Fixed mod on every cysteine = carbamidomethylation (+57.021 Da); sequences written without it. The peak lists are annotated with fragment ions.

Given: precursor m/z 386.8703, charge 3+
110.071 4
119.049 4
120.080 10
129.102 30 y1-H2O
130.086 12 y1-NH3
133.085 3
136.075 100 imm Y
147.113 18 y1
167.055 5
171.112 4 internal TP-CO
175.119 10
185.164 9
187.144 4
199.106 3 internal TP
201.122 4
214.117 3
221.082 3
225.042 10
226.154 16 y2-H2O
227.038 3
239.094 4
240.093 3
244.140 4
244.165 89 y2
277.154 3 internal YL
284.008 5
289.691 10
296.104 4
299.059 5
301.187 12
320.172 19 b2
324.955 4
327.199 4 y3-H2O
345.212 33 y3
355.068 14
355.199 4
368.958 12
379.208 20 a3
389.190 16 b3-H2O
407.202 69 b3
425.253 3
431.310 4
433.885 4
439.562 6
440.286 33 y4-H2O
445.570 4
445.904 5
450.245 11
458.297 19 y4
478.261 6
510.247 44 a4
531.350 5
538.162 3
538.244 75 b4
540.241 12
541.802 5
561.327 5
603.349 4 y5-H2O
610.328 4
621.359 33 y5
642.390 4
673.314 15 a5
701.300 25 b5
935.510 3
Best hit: RYSMYLTPK [confident, 99%]
Mods: none; Molecular formula: C53H83N13O14S; Precursor error: -1.1 ppm; Protein match: Tripartite motif-containing protein 29 (TRIM29, Q14134); Location: 470-478; Protein's organism: Homo sapiens; Residues whose order the peaks leave open: R1-Y2

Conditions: Biological source: Homo sapiens. Proteins were subjected to digestion with trypsin. The technique used to fragment the peptides was HCD.